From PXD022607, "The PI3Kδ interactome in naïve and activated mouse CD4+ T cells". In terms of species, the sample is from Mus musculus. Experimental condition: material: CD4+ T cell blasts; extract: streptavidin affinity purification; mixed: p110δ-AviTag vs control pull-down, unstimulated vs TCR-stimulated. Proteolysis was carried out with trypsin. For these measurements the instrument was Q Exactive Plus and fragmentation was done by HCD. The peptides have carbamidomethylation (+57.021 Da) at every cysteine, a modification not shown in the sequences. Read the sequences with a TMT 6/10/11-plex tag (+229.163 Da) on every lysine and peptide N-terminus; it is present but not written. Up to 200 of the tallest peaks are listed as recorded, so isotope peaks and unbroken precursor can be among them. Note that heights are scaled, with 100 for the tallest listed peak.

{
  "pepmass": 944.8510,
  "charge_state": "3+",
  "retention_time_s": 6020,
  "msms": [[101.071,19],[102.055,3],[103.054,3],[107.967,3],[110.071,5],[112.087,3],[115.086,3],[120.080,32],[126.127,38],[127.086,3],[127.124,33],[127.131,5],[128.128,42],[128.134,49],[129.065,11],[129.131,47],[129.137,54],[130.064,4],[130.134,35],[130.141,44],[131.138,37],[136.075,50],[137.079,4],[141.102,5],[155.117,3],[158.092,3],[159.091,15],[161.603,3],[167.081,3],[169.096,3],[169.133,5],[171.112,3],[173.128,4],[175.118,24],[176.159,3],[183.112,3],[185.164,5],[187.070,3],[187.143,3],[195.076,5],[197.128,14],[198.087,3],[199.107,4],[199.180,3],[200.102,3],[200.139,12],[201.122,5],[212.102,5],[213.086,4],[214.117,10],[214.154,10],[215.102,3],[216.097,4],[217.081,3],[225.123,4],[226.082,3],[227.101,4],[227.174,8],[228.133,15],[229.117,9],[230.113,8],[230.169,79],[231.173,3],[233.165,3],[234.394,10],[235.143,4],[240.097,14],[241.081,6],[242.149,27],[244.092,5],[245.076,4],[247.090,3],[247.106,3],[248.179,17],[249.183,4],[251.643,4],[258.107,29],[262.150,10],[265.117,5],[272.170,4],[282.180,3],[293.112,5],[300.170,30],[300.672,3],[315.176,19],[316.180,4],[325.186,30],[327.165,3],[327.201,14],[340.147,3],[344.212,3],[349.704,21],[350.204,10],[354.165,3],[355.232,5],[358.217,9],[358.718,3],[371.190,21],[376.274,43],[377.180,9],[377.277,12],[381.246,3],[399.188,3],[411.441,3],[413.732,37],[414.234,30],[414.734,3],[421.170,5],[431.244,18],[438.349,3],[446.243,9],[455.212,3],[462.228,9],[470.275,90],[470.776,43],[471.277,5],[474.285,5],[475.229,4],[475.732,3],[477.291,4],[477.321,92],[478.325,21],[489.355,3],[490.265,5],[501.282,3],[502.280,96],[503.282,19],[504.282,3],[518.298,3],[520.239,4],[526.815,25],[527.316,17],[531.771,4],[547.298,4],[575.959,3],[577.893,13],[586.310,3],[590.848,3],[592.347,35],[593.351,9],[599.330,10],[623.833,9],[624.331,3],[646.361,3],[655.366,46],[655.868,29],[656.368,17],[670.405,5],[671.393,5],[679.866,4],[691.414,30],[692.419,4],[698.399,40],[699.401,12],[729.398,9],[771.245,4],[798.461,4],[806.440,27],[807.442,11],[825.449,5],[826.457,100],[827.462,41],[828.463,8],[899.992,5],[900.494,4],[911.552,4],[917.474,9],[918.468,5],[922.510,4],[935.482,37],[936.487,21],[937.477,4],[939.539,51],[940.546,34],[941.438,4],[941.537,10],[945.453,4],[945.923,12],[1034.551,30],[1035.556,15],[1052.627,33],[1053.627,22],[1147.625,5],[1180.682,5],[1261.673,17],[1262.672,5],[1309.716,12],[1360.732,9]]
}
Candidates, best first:
  NSAPVQILQEYVNLVEDVDTK (secure, 99%)
Mods: only the fixed ones; Monoisotopic mass: 2831.5322 Da; Bond coverage: 20 of 20; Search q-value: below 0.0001; From protein: Spermatogenesis-defective protein 39 homolog (Vipas39, Q8BGQ1); Protein's organism: Mus musculus; Residues whose order the peaks leave open: none
Assignments: immonium Q = 101.071, immonium E = 102.055, reporter ion = 126.127, reporter ion = 127.124, reporter ion = 127.131, reporter ion = 128.128, reporter ion = 128.134, reporter ion = 129.131, reporter ion = 129.137, reporter ion = 130.134, reporter ion = 130.141, reporter ion = 131.138, immonium Y = 136.075, immonium Y M+1 = 137.079, internal AP-CO = 141.102, internal AP = 169.096, internal PV-CO = 169.133, internal PV = 197.128, internal IL-CO = 199.180, internal VQ-CO = 200.139, internal VE-CO = 201.122, internal VN = 214.117, internal QI-CO = 214.154, internal DV = 215.102, internal DT = 217.081, internal IL = 227.174, internal VQ = 228.133, internal VE = 229.117, internal QE-CO = 230.113, cleaved tag = 230.169, cleaved tag M+1 = 231.173, internal QE-H2O = 240.097, internal QI = 242.149, internal ED = 245.076, internal QE = 258.107, internal EY-CO = 265.117, internal EY = 293.112, internal PVQ = 325.186, internal VNL = 327.201, b1 = 344.212, internal QIL = 355.232, internal LQE = 371.190, y1 = 376.274, internal YVN = 377.180, y1 M+1 = 377.277, internal QEY = 421.170, b2 = 431.244, a3 = 474.285, y2 = 477.321, y2 M+1 = 478.325, internal YVNL = 490.265, b3 = 502.280, b3 M+1 = 503.282, b3 M+2 = 504.282, internal QEYV = 520.239, y3 = 592.347, y3 M+1 = 593.351, b4 = 599.330, a5 = 670.405, y4 = 691.414, y4 M+1 = 692.419, b5 = 698.399, b5 M+1 = 699.401, a6 = 798.461, y5 = 806.440, y5 M+1 = 807.442, b6 = 826.457, b6 M+1 = 827.462, b6 M+2 = 828.463, a7 = 911.552, y6-H2O = 917.474, b7-NH3 = 922.510, y6 = 935.482, y6 M+1 = 936.487, b7 = 939.539, b7 M+1 = 940.546, y7 = 1034.551, y7 M+1 = 1035.556, b8 = 1052.627, b8 M+1 = 1053.627, y8 = 1147.625, b9 = 1180.682, y9 = 1261.673, y9 M+1 = 1262.672, b10 = 1309.716, y10 = 1360.732